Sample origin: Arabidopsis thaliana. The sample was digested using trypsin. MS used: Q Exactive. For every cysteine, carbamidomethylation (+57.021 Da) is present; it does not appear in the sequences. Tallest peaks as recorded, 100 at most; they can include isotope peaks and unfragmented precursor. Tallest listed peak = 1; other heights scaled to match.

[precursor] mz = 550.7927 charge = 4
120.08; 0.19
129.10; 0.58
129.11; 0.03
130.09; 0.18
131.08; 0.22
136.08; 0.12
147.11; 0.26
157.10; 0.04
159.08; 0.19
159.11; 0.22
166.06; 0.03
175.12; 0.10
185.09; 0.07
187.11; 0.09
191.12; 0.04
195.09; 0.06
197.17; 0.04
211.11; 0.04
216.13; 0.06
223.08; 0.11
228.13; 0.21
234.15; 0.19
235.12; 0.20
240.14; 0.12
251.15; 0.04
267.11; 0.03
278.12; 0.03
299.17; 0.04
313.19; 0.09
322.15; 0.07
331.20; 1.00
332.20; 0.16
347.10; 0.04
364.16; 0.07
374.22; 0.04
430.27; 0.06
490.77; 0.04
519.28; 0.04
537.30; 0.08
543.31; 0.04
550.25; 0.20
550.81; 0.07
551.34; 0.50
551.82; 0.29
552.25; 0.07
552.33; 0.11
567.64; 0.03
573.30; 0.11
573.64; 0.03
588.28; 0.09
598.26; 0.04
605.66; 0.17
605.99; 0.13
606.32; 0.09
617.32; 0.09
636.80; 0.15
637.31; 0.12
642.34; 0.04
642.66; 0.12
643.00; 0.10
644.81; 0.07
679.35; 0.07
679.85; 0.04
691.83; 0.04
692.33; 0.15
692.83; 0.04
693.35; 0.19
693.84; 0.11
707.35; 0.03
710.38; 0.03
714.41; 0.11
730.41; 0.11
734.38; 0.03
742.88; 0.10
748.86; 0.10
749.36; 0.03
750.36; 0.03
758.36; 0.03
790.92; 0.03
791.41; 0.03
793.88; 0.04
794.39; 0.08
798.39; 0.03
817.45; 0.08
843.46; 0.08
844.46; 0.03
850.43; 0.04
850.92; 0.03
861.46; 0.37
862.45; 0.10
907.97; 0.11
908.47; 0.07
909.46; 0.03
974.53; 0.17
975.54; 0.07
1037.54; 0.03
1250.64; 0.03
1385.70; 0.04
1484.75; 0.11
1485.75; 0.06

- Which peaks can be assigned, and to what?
  129.10 y1-H2O+, 130.09 y1-NH3+, 131.08 a2+, 147.11 y1+, 157.10 y3-H2O++, 159.08 b2+, 216.13 y2-H2O+, 234.15 y2+, 240.14 b3-H2O+, 313.19 y3-H2O+, 331.20 y3+, 332.20 y3+ 13C, 364.16 internal PHE, 430.27 y4+, 490.77 y9++, 519.28 y10++, 573.30 y16+++, 573.64 y16+++ 13C, 605.66 y17+++, 605.99 y17+++ 13C, 606.32 y17+++ 13C2, 679.35 b13++, 679.85 b13++ 13C, 710.38 y20+++, 714.41 y7+, 790.92 y15++, 843.46 y8+, 844.46 y8+ 13C, 850.43 y16-H2O++, 907.97 y17++, 908.47 y17++ 13C, 1037.54 y10+

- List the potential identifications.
  #1 ASVQPHELSTLGHEGNIVPSK (confidence 0.99)

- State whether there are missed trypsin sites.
  No, none.

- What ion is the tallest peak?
  m/z 331.20, ion y3+, the last 3 residues (PSK), charge 1+.

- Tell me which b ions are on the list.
  b2 and b13.

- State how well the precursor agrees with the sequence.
  Theory gives m/z 550.7894; the error is then +6.0 ppm.